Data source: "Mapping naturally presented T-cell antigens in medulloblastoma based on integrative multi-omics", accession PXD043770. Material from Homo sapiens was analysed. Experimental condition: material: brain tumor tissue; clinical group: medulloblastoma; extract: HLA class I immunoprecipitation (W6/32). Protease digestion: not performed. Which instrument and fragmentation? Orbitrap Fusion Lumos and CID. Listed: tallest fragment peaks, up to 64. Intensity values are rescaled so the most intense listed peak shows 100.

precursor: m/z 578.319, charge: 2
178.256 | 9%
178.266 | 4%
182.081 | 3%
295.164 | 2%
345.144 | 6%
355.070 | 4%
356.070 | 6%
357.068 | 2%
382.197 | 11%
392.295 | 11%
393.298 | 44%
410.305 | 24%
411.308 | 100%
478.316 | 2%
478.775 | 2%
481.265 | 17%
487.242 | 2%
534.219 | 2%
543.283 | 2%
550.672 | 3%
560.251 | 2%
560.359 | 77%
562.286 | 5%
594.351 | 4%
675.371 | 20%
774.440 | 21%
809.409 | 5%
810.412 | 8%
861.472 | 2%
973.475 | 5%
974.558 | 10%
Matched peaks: y1 +Y at 182.081; y2 +L at 295.164; y3 +S at 382.197; y4 +V at 481.265; y5 +I at 594.351; b5 at 562.286; b6 +I at 675.371; b7 +V at 774.440; b8 +S at 861.472; b9 +L at 974.558
Proposed peptides:
1. LYIGDIVSLY | 0.99
Modified residues: none; Elemental formula: C56H86N10O16; Theoretical neutral mass: 1154.6223 Da